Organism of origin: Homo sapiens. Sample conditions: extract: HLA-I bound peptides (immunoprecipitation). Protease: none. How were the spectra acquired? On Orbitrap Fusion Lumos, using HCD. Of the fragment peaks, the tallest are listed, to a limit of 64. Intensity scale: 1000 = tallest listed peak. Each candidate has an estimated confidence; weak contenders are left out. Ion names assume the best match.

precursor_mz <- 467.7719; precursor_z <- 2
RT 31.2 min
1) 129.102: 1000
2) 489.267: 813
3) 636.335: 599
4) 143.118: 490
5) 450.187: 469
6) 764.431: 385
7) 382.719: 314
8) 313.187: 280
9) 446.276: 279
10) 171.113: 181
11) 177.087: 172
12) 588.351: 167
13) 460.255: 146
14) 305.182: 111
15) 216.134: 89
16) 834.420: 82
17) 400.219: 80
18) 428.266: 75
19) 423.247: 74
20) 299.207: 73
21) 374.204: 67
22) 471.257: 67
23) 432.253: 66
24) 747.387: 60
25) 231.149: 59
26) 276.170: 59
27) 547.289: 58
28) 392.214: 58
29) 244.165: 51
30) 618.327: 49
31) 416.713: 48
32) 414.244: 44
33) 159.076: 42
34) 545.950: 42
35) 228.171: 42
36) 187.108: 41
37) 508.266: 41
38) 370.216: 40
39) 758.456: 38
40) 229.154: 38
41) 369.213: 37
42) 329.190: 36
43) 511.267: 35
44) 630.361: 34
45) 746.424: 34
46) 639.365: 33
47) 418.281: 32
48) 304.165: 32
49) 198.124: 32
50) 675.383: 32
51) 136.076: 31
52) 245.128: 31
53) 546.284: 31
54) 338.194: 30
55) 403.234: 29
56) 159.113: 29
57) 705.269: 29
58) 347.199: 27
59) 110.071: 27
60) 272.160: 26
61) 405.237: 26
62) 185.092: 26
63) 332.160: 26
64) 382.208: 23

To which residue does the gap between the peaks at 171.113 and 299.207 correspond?
The peaks are 128.094 apart, matching lysine (K) with residue mass 128.095.

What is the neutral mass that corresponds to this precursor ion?
That works out to 933.529 Da: (m/z − 1.00728) × 2.

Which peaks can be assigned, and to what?
177.087,y2+
305.182,y3+
392.214,y4+
489.267,y5+
636.335,y6+
764.431,y7+
382.719,y7++
432.253,y8++
171.113,b2+
299.207,b3+
446.276,b4+
630.361,b6+
758.456,b7+
423.247,b8++
159.076,y2-H2O+
374.204,y4-H2O+
471.257,y5-H2O+
618.327,y6-H2O+
746.424,y7-H2O+
428.266,b4-H2O+
414.244,b8-H2O++
143.118,a2+
418.281,a4+
185.092,internal PS
198.124,internal SK-H2O
216.134,internal SK
228.171,internal VK
245.128,internal FP
276.170,internal KF
313.187,internal PSK
332.160,internal FPS
400.219,internal PSKS
460.255,internal KFPS

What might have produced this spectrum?
AVKFPSKSA
Confidence: 99%
Runners-up: n/a

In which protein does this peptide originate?
Intermembrane lipid transfer protein VPS13D (VPS13D, Q5THJ4), residues 3914 to 3922.

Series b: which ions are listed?
b2, b3, b4, b6, b7 and b8.

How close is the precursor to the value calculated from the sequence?
The mass error is +0.9 ppm, as the calculated m/z is 467.7715.

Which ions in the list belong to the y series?
y2, y3, y4, y5, y6, y7 and y8.